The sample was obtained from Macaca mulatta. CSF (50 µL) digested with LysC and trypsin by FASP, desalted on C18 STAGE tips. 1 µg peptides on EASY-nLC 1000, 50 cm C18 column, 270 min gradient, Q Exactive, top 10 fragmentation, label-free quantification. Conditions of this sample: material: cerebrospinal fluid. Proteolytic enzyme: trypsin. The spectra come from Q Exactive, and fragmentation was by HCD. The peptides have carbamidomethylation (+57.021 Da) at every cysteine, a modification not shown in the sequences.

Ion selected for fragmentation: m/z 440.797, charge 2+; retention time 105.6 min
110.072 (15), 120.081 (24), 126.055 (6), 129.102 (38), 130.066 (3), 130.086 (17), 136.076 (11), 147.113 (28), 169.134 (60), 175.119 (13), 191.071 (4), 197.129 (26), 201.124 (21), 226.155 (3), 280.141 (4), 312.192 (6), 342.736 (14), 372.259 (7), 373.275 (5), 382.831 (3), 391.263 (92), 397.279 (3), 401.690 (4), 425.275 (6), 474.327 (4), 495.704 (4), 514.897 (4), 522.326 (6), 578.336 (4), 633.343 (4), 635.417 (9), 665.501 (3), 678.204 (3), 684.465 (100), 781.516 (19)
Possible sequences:
* VPPLTLLK - probable
Mods: none
Chemical formula: C43H77N9O10
Calculated mass: 879.5793 Da
Precursor neutral mass: 879.579 Da
Fragment annotation: y1-H2O at 129.102 | y1-NH3 at 130.086 | y1 at 147.113 | a2 at 169.134 | b2 at 197.129 | int. PLT at 312.192 | y6++ at 342.736 | y7++ at 391.263 | int. PLTL at 425.275 | y4 at 474.327 | int. PPLTL at 522.326 | int. PPLTLL at 635.417 | y6 at 684.465 | y7 at 781.516